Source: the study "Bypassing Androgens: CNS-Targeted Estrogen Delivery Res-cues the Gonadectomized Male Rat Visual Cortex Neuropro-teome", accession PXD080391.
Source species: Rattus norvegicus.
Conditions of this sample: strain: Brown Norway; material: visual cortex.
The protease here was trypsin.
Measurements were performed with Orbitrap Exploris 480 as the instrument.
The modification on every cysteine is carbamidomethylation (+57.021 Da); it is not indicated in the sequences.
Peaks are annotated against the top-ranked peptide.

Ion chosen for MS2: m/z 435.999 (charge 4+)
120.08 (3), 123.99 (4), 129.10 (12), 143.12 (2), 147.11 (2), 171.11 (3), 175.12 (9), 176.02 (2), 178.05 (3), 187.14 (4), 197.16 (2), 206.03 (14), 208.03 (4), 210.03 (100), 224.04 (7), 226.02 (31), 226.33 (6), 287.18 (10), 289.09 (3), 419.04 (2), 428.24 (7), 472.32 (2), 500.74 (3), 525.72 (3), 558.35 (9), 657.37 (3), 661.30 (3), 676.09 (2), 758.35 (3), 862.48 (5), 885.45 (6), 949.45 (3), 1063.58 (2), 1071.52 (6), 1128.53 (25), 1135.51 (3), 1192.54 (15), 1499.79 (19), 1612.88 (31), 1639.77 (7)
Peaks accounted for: 175.12 (y1), 287.18 (y4 2+), 1499.79 (y12), 1612.88 (y13)
Peptide matches:
1. KLSQRPTVEELRER, probability 0.90
Modifications: none
Elemental formula: C73H129N25O24
Intensity explained: 18%
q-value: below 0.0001
Organism: Rattus norvegicus
Probably co-isolated: LGADM[Oxidation]EDLRNR/3 at m/z 435.88, with 171.11 (b2), 558.35 (y4), 949.45 (y7), 1135.51 (y9), 1192.54 (y10)